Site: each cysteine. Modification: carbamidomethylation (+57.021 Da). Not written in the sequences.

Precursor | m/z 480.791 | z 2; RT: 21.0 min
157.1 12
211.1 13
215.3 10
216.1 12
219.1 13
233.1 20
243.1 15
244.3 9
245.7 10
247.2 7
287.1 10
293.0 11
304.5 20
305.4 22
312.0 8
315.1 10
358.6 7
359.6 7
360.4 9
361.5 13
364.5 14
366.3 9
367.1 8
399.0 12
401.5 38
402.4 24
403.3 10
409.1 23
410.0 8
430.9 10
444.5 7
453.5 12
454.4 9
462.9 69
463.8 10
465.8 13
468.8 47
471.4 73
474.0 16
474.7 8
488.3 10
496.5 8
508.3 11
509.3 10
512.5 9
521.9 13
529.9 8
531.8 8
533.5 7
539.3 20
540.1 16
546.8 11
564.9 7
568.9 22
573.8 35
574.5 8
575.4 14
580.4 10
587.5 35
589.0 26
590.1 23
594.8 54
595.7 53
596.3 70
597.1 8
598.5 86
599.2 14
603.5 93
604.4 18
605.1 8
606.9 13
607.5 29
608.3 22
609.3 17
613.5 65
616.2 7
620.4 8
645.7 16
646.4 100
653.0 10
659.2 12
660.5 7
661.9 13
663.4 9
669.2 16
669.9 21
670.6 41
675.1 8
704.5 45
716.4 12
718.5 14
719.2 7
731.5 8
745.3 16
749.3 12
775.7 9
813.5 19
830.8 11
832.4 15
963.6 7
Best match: SGAVATLTIK
Probability correct: 0.90
Also possible: none
Matched intensity: 12% | Cleavages seen: 3 of 9 | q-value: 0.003 | Protein: Copper amine oxidase-like N-terminal domain-containing protein (CLNEO_01590, A0A136WHZ4) | Species: Anaerotignum neopropionicum | Observed mass: 959.567 Da
Labelled peaks: b3 = 216.1, a4 = 287.1, b4 = 315.1, parent-H2O++ = 471.4, y5 = 575.4, y6 = 646.4, y7 = 745.3

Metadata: Species in the dataset: Acetobacterium wieringae and Anaerotignum neopropionicum DSM 3847. Conditions of this sample: strain: Acetobacterium wieringae strain JM + Anaerotignum neopropionicum DSM 3847; material: cell pellet; treatment: carbon monoxide with 20 mM acetate; medium: basal medium with 1 mM formate, 0.1 g/L yeast extract, 20 mM acetate, CO/N2/CO2 (50:30:20) headspace; time: day 4; extract: SDS lysate, in-gel trypsin digest; fraction: gel slice 1. Proteins were subjected to digestion with trypsin. Instrument: LTQ Orbitrap (fragmentation by CID). Fragment masses are of low resolution, good to about 0.5 m/z.